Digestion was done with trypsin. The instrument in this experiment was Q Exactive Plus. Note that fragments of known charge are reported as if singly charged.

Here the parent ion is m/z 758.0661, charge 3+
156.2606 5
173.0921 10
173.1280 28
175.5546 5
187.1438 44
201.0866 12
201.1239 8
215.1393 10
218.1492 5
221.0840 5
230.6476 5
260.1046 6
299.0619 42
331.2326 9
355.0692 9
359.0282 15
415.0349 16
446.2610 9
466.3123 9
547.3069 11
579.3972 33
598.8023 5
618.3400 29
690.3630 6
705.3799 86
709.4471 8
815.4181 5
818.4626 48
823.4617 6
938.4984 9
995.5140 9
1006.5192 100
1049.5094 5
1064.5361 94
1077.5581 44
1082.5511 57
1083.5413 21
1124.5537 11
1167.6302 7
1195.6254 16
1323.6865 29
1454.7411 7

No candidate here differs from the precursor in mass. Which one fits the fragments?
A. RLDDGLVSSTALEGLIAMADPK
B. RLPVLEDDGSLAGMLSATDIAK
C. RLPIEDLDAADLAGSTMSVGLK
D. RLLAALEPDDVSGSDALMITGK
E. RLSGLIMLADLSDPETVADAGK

The answer is B, RLPVLEDDGSLAGMLSATDIAK. Matched b and y ions stand at 0 for A, 18 for B, 0 for C, 0 for D and 0 for E.

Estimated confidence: 0.99
Fragment assignments: y10 = 1006.5192, b10-H2O = 1064.5361, y7 = 705.3799, b10 = 1082.5511, y8 = 818.4626, y11 = 1077.5581, b5 = 579.3972, b13 = 1323.6865, y6 = 618.3400, b11 = 1195.6254, y5 = 547.3069, int(AT) = 173.0921, b4 = 466.3123, b8 = 938.4984, y3 = 331.2326, y4 = 446.2610, b9 = 995.5140, y2-NH3 = 201.1239, b14 = 1454.7411, a11 = 1167.6302, b7 = 823.4617, int(AGM) = 260.1046, y2 = 218.1492